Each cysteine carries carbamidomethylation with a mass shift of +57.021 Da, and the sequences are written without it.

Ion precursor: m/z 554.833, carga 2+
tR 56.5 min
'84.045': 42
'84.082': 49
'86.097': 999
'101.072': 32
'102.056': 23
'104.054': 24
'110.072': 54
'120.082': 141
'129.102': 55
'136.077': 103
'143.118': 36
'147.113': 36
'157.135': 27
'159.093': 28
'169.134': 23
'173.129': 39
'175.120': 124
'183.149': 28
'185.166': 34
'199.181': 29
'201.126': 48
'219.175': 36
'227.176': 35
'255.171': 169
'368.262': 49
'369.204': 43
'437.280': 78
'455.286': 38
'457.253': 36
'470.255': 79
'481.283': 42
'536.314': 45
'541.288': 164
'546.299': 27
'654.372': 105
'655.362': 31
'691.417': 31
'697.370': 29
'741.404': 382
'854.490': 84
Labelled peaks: 86.097 [Imm-L/I] | 741.404 [y7] | 255.171 [b2] | 541.288 [y5] | 175.120 [y1] | 654.372 [y6] | 854.490 [y8] | 470.255 [y4] | 437.280 [b4-H2O] | 110.072 [Imm-H] | 368.262 [b3] | 201.126 [internal-IS] | 369.204 [y3] | 173.129 [internal-IS-CO] | 455.286 [b4] | 227.176 [a2]
Rank 1: (+27.99)-ILISLATGHR 90%
Modified residues: formylation on the N-terminus; Theoretical neutral mass: 1107.6400 Da; Bond coverage: 7 of 9

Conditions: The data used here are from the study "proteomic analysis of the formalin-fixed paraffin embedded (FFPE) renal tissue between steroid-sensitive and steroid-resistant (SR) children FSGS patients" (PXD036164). Organism(s): Homo sapiens. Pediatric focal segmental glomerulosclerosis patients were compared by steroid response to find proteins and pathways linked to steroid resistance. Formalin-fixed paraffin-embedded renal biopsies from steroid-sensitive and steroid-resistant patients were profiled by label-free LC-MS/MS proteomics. Conditions of this sample: material: kidney biopsy, formalin-fixed paraffin-embedded; clinical group: focal segmental glomerulosclerosis (children). Digestion enzyme: trypsin. For these measurements the instrument was Q Exactive HF and fragmentation was done by HCD.